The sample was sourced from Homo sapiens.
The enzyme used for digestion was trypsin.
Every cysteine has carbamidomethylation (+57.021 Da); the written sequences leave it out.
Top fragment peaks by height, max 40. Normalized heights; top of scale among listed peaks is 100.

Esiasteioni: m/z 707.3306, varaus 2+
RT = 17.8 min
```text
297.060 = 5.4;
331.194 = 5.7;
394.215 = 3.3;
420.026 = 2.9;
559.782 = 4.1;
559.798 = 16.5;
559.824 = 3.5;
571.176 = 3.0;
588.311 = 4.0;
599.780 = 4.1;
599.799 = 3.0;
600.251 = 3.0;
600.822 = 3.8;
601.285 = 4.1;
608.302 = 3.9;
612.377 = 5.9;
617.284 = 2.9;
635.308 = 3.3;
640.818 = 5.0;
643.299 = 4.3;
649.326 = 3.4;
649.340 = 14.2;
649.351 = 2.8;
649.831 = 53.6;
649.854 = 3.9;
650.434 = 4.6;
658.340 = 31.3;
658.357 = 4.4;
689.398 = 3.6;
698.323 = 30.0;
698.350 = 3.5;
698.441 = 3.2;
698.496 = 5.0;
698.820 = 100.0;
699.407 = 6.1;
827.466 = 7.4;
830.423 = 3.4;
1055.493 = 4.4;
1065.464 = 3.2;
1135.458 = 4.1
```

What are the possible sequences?
QS[+79.9663]PGHQSPLASPK - firm

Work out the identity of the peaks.
mz,ion
331.19,y3
559.80,y11 2+
612.38,y6
617.28,b6-H3PO4
643.30,y12 2+
658.34,precursor-H3PO4 2+
698.32,precursor-H2O 2+
698.82,precursor-NH3 2+
699.41,y7
827.47,y8
1065.46,b10-H2O

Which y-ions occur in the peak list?
y3, y6, y7, y8, y11 and y12.

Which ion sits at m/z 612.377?
The ion y6 gives the peak at m/z 612.377; it corresponds to the last 6 residues (PLASPK), charge 1+.

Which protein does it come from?
Zinc finger protein 687 (ZNF687, Q8N1G0), residues 265 to 277.

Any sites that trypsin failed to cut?
None present.